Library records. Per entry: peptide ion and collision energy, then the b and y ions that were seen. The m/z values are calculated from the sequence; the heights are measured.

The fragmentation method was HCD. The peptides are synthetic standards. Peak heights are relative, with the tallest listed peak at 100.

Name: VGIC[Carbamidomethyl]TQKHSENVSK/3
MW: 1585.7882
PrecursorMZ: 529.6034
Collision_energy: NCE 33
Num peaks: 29
147.113 8 y1
157.097 9 b2
234.145 19 y2
270.181 2 b3
333.213 3 y3
400.698 6 y7^2+
447.256 4 y4
462.740 1 b8^2+
464.746 1 y8^2+
506.256 2 b9^2+
576.299 4 y5
579.299 17 y10^2+
627.798 9 b11^2+
659.314 76 y11^2+
659.318 76 b6
663.331 20 y6
677.333 2 b12^2+
715.856 21 y12^2+
720.849 2 b13^2+
744.367 100 y13^2+
800.390 19 y7
924.472 1 b8
928.485 7 y8
1011.504 1 b9
1056.543 2 y9
1140.547 1 b10
1157.591 4 y10
1254.590 3 b11
1317.622 1 y11

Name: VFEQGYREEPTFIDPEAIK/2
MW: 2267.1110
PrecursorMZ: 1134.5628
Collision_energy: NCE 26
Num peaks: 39
147.113 4 y1
247.144 1 b2
260.197 6 y2
331.234 8 y3
376.187 1 b3
460.277 1 y4
504.245 1 b4
557.329 100 y5
561.267 1 b5
672.356 9 y6
724.330 1 b6
742.346 1 b12^2+
785.440 2 y7
798.888 2 b13^2+
856.402 5 b14^2+
880.431 2 b7
882.944 1 y15^2+
904.928 1 b15^2+
932.509 1 y8
946.973 7 y16^2+
969.449 3 b16^2+
1004.968 7 b17^2+
1009.474 1 b8
1011.494 1 y17^2+
1033.556 1 y9
1061.510 4 b18^2+
1085.029 1 y18^2+
1130.609 9 y10
1138.516 12 b9
1235.569 1 b10
1259.652 1 y11
1336.617 3 b11
1388.694 1 y12
1483.685 4 b12
1596.769 12 b13
1711.796 66 b14
1764.880 1 y15
1892.939 1 y16
1937.892 3 b16

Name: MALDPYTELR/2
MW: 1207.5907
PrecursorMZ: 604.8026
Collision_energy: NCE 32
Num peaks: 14
175.119 4 y1
203.085 41 b2
288.203 7 y2
316.169 8 b3
389.708 21 y6^2+
417.246 2 y3
431.196 8 b4
447.222 3 y7^2+
518.293 6 y4
681.357 7 y5
778.409 100 y6
893.436 22 y7
1006.520 14 y8
1077.557 8 y9

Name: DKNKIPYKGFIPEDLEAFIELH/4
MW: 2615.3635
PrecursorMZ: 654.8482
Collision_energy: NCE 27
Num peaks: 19
156.077 43 y1
269.161 5 y2
329.682 5 y5^2+
365.200 6 y6^2+
398.203 9 y3
511.287 21 y4
549.291 17 b14^3+
586.986 10 b15^3+
630.000 12 b16^3+
652.872 13 b11^2+
658.356 28 y5
729.393 27 y6
765.919 9 b13^2+
783.411 100 b20^3+
823.433 51 b14^2+
858.436 13 y7
879.975 25 b15^2+
944.496 13 b16^2+
980.015 9 b17^2+

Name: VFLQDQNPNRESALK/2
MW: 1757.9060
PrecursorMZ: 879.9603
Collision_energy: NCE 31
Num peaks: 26
147.113 43 y1
247.144 100 b2
260.197 31 y2
331.234 15 y3
360.228 23 b3
418.266 22 y4
488.287 9 b4
578.807 14 y10^2+
603.314 23 b5
636.321 13 y11^2+
700.350 34 y12^2+
731.372 8 b6
750.365 13 b13^2+
756.892 77 y13^2+
817.453 13 y7
830.426 37 y14^2+
845.415 9 b7
914.505 90 y8
1028.548 42 y9
1156.607 45 y10
1271.634 49 y11
1399.692 29 y12
1428.687 10 b12
1499.724 36 b13
1512.776 25 y13
1612.808 29 b14

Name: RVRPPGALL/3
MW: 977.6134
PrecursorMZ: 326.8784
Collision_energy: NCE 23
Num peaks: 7
132.102 26 y1
245.186 1 y2
256.177 1 b2
332.206 4 b6^2+
367.725 64 b7^2+
424.267 100 b8^2+
734.442 3 b7

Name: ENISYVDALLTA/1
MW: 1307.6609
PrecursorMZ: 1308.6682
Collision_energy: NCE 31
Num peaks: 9
191.103 8 y2
244.093 100 b2
357.177 77 b3
444.209 35 b4
607.272 29 b5
706.341 37 b6
821.368 21 b7
892.405 95 b8
1005.489 40 b9

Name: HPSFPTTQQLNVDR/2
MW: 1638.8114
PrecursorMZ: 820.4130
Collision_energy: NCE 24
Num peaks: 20
175.119 9 y1
235.119 100 b2
290.146 2 y2
322.151 2 b3
469.219 6 b4
503.257 2 y4
586.307 13 y10^2+
616.341 1 y5
659.841 7 y11^2+
703.357 3 y12^2+
744.400 1 y6
751.884 73 y13^2+
768.367 2 b7
872.458 2 y7
1074.554 2 y9
1171.607 27 y10
1318.675 12 y11
1405.707 71 y12
1465.707 4 b13
1502.760 7 y13

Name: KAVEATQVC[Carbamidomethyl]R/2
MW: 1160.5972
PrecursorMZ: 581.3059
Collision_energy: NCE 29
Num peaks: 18
175.119 10 y1
200.139 22 b2
299.208 20 b3
335.150 8 y2
428.250 9 b4
434.218 7 y3
481.740 3 y8^2+
499.287 10 b5
562.277 14 y4
600.335 4 b6
663.324 38 y5
728.394 2 b7
734.361 60 y6
827.462 5 b8
863.404 84 y7
962.472 100 y8
987.493 2 b9
1033.510 97 y9

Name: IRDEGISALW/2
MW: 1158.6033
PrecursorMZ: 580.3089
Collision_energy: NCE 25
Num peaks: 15
205.097 55 y1
270.192 1 b2
318.181 19 y2
386.203 2 b7^2+
389.218 1 y3
421.722 9 b8^2+
476.250 2 y4
478.264 3 b9^2+
514.262 1 b4
646.356 1 y6
684.367 11 b6
771.400 7 b7
842.437 61 b8
955.521 100 b9
1046.526 2 y9

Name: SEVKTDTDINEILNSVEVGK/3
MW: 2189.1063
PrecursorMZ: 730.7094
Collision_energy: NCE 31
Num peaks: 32
147.113 7 y1
204.134 38 y2
217.082 31 b2
303.203 28 y3
316.150 14 b3
423.240 3 y8^2+
432.245 24 y4
438.701 9 b8^2+
444.245 5 b4
495.243 5 b9^2+
531.314 12 y5
545.293 6 b5
552.264 19 b10^2+
601.325 1 y11^2+
616.786 42 b11^2+
618.346 23 y6
660.320 13 b6
673.328 4 b12^2+
715.380 11 y13^2+
732.389 77 y7
761.368 5 b7
786.891 1 b14^2+
830.407 3 b15^2+
845.473 100 y8
876.395 58 b8
958.557 27 y9
989.479 30 b9
1087.599 9 y10
1103.521 12 b10
1201.642 8 y11
1232.564 27 b11
1345.648 6 b12

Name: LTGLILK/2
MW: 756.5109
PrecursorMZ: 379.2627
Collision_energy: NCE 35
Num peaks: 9
147.113 100 y1
215.139 95 b2
260.197 58 y2
272.160 57 b3
373.281 18 y3
385.245 21 b4
498.329 35 b5
543.386 46 y5
644.434 54 y6